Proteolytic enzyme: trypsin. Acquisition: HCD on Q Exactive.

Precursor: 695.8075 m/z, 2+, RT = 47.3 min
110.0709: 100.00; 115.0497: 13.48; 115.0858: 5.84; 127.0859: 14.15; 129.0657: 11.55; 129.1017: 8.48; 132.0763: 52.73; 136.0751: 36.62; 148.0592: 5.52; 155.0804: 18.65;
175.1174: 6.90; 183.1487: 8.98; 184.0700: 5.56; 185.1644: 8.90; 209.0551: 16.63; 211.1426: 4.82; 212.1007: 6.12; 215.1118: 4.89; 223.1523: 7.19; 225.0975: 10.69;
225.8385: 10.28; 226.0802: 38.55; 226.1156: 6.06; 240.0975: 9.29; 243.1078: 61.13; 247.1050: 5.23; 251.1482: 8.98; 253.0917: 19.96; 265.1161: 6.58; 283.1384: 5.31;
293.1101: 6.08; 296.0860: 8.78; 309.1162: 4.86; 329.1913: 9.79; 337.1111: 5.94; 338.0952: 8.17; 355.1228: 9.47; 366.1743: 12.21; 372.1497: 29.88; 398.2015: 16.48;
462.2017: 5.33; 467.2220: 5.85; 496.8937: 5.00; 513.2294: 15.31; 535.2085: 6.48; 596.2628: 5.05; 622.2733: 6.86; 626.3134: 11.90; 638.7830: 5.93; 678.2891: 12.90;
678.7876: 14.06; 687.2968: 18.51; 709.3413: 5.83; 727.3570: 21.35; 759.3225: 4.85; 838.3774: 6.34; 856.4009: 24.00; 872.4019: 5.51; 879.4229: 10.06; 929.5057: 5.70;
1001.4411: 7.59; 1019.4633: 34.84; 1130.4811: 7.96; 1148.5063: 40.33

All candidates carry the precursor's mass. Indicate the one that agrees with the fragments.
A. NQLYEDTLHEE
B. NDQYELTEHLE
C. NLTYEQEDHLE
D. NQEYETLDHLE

D, namely NQEYETLDHLE. Matched ions (b and y): 5 for A, 5 for B, 6 for C and 14 for D.

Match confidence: 99%
Ions assigned: 110.0709 (imm(H)), 136.0751 (imm(Y)), 148.0592 (y1), 215.1118 (a2), 223.1523 (internal HL-CO), 225.0975 (b2-H2O), 226.0802 (b2-NH3), 243.1078 (b2), 251.1482 (internal HL), 253.0917 (internal DH), 265.1161 (internal EY-CO), 293.1101 (internal EY), 355.1228 (b3-NH3), 366.1743 (internal LDH), 372.1497 (b3), 398.2015 (y3), 467.2220 (internal TLDH), 513.2294 (y4), 535.2085 (b4), 622.2733 (b10^2), 626.3134 (y5), 638.7830 (y10^2), 687.2968 (parent-NH3^2), 709.3413 (y6-H2O), 727.3570 (y6), 838.3774 (y7-H2O), 856.4009 (y7), 1001.4411 (y8-H2O), 1019.4633 (y8), 1130.4811 (b9), 1148.5063 (y9)